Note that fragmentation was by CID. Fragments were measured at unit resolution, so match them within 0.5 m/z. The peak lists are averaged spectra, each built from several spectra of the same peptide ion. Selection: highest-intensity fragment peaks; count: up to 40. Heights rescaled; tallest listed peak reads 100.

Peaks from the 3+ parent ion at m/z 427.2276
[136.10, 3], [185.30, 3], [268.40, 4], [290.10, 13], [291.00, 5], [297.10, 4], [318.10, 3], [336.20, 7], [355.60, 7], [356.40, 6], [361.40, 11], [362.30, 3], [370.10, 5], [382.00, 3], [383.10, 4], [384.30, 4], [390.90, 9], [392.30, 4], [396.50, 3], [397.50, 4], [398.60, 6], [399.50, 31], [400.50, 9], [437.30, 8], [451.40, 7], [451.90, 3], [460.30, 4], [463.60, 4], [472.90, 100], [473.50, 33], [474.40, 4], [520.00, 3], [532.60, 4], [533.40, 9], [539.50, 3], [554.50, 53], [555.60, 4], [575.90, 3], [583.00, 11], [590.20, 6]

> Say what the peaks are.
361.40: y3; 399.50: y7++; 472.90: y8++; 554.50: y9++; 583.00: y10++; 336.20: b3; 136.10: immonium Y; 362.30: y3 isotope

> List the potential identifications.
* DGYFSHLVITK	confident